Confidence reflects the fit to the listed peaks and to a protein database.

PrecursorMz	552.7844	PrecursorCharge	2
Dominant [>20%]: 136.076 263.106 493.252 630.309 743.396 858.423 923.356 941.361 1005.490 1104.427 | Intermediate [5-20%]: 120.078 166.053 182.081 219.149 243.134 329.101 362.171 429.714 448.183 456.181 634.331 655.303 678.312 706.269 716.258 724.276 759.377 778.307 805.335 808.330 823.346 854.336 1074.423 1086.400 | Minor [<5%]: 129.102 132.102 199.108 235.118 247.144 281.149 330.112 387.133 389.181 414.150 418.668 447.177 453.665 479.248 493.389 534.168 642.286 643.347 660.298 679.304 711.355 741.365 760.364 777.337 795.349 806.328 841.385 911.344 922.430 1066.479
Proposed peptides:
1. VFDLHGNRF (99%)
Molecular formula: C51H73N15O13; Calculated mass: 1103.5512 Da; Error: +2.7 ppm; Explained intensity: 24%; Bonds covered: 5 of 8; Protein's organism: Homo sapiens; Precursor neutral mass: 1103.554 Da; Order taken from the database: G6-F9
Assignments: 219.15 is a2; 247.14 is b2; 362.17 is b3; 429.71 is y7++; 493.25 is y4; 630.31 is y5; 743.40 is y6; 858.42 is y7; 1005.49 is y8

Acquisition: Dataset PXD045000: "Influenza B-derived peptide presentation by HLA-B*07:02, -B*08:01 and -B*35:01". The origin of the sample is Homo sapiens. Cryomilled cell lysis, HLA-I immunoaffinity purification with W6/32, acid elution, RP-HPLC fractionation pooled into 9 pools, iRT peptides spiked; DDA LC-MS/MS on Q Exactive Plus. Sample conditions: strain: C1R.B*35:01; material: B-lymphoblastoid cells; genotype: transfected with HLA-B*35:01; treatment: uninfected; extract: HLA class I peptides immunopurified with W6/32 antibody; fraction: pool 9. Take into account that no protease digestion was applied to these peptides.